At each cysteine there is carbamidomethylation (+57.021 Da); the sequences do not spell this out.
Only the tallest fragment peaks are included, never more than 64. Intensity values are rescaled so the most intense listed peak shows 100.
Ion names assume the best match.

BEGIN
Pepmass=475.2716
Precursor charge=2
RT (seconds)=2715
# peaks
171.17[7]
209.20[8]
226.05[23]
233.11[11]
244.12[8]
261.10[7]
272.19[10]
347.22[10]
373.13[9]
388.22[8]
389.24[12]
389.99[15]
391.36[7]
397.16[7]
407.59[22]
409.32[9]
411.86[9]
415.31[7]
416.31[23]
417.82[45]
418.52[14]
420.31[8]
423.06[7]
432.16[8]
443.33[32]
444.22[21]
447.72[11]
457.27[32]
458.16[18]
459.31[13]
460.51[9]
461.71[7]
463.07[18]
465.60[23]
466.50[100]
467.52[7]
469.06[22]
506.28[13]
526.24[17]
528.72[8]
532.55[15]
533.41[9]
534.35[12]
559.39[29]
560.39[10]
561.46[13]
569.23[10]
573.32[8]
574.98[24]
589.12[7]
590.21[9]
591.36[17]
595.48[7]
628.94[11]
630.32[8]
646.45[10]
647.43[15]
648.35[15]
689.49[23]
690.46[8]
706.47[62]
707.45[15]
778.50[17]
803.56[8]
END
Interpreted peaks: parent-H2O 2+ (466.50), y(4)-NH3 (443.33), y(6) (689.49), y(5) (561.46), b(3) (389.24), a(2) (233.11), y(3) (347.22), b(7) (803.56), b(2)-NH3 (244.12), y(6) isotope (690.46), b(2) (261.10)
First choice: M(+15.99)IQTILSK (confidence 0.95)
Modifications: oxidation on M1; Elemental formula: C41H76N10O13S; Calculated monoisotopic mass: 948.5314 Da; Matched intensity: 23%; Order not fixed by the main ion series: M1-I2, T4-I5, L6-S7

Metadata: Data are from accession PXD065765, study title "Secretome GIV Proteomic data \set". The sample under study is from Grouper iridovirus. Protein cleavage by trypsin. Peptides were fragmented with CID and the spectra were recorded on LTQ Orbitrap Velos. Low-resolution MS/MS; allow 0.5 m/z on fragment masses.